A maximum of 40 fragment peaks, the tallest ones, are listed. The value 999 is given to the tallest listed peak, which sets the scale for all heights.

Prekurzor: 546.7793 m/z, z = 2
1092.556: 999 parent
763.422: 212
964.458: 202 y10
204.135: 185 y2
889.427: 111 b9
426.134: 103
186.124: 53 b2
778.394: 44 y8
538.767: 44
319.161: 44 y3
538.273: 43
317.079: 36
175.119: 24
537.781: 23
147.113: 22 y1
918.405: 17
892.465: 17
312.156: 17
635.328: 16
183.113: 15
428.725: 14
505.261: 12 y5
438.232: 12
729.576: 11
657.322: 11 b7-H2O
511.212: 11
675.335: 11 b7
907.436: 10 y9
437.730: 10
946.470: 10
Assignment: KGESSVSVDGK [99%]
Modified residues: none
Formula: C44H77N13O19
Precursor mass error: -1.7 ppm
Share of listed intensity explained: 73%

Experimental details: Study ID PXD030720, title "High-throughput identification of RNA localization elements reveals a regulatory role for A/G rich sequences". The biological material was derived from Mus musculus. Sample conditions: material: RNA pull-down eluate from differentiated neuronal cell lysate; extract: desthiobiotinylated RNA affinity purification. The sample was digested using trypsin. The spectra were recorded on Q Exactive HF. These are deconvoluted peaks, so an ion of higher charge, the precursor included, can appear at its 1+ m/z.